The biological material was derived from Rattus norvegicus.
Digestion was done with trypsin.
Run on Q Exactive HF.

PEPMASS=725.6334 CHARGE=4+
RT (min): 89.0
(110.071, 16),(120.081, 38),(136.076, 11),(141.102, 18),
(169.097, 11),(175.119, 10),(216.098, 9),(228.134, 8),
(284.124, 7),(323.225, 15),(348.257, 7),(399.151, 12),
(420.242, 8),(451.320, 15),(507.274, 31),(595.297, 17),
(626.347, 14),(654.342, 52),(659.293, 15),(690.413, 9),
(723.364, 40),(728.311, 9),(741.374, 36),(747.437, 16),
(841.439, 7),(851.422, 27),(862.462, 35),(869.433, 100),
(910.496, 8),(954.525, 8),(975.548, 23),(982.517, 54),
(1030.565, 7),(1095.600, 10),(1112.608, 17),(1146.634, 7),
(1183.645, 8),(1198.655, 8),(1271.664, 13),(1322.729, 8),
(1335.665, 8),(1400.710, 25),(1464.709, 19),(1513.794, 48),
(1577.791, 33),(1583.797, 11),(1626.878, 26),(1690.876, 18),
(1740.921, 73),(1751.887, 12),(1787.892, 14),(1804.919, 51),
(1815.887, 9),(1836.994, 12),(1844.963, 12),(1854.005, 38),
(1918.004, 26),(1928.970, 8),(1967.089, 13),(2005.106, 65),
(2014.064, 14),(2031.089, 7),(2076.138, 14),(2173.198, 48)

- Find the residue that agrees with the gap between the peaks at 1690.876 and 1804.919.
  Peak-to-peak difference 114.043; matches asparagine (N), residue mass 114.043.

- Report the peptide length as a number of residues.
  Length: 19 residues.

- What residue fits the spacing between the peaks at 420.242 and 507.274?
  Spacing 87.032 -> serine (S), residue mass 87.032.

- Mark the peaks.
  175.12 y1 +R; 659.29 y5; 1335.67 y8 +EK(tmtpro)D; 1464.71 y9 +E; 1577.79 y10 +L; 1690.88 y11 +L; 1804.92 y12 +N; 1918.00 y13 +I; 2031.09 y14 +L; 420.24 b1 +(tmtpro)-D; 507.27 b2 +S; 654.34 b3 +F; 741.37 b4 +S; 869.43 b5 +Q; 982.52 b6 +L; 1095.60 b7 +I; 1322.73 b9 +NL; 595.30 y7-NH3++; 1271.66 y8-CH4SO; 1400.71 y9-CH4SO; 1513.79 y10-CH4SO; 1626.88 y11-CH4SO; 1740.92 y12-CH4SO; 1787.89 y12-NH3; 1854.01 y13-CH4SO; 1967.09 y14-CH4SO; 2014.06 y14-NH3; 723.36 b4-H2O; 851.42 b5-H2O; 1112.61 b14-NH3++; 626.35 a3; 841.44 a5; 954.53 a6; 216.10 int(SQ); 228.13 int(IN); 110.07 Imm-H; 120.08 Imm-F

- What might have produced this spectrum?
  (tmtpro)-DSFSQLINLLEEK(tmtpro)DHEAM(ox)R
Probability correct: 99%
Runners-up: none

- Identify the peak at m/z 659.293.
  The m/z 659.293 peak is y5, meaning the last 5 residues (HEAMR), charge 1+.

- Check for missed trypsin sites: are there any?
  The enzyme failed to cut after K13, giving a count of 1.